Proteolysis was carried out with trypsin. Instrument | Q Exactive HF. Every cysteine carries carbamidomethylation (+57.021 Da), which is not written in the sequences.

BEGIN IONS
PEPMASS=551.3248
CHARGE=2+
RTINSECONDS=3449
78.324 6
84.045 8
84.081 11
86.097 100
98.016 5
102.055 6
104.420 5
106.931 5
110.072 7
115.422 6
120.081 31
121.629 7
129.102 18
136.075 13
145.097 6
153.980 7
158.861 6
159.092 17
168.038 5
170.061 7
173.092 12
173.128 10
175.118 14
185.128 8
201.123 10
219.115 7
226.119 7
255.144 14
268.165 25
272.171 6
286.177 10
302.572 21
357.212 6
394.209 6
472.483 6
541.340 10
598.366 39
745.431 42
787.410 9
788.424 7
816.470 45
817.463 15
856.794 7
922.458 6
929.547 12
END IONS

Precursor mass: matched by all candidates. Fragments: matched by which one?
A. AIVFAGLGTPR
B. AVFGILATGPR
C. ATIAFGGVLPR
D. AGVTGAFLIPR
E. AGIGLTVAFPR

C (ATIAFGGVLPR).

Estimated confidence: very high
Ion assignments: 86.097 imm. L/I | 816.470 y8 | 745.431 y7 | 598.366 y6 | 120.081 imm. F | 268.165 b3-H2O | 255.144 y2-NH3 | 175.118 y1 | 929.547 y9 | 173.092 b2 | 541.340 y5 | 286.177 b3 | 185.128 internal IA | 357.212 b4 | 272.171 y2 | 145.097 a2